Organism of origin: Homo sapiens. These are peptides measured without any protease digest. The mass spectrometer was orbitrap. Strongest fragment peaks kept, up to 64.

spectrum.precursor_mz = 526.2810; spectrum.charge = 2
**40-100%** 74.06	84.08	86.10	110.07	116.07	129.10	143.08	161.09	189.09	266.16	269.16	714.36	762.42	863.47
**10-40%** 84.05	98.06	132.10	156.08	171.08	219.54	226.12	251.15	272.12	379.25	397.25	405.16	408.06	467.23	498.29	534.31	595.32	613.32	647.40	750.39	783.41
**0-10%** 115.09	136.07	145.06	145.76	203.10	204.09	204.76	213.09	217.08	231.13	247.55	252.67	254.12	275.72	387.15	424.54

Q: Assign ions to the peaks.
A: y1 +L = 132.10, y2 +H = 269.16, y3 +K = 397.25, y4 +H = 534.31, y5 +I = 647.40, y6 +D = 762.42, y7 +T = 863.47, b2 +ST = 189.09, b4 +TD = 405.16, b7 +IHK = 783.41, y2-18 = 251.15, y3-18 = 379.25, b2-18 = 171.08, b3-18 = 272.12, b4-18 = 387.15, a2 = 161.09, int. TT = 203.10, int. TD = 217.08, int. HK = 266.16, int. TDIH = 467.23, Imm-T = 74.06, Imm-K-17 = 84.08, Imm-L/I = 86.10, Imm-H = 110.07

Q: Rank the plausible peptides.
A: {"STTDIHKHL": 0.99}

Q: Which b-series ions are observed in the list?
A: b2, b4 and b7.

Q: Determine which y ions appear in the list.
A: y1, y2, y3, y4, y5, y6 and y7.

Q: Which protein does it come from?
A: Glycogenin-2 (GYG2, O15488), residues 208 to 216.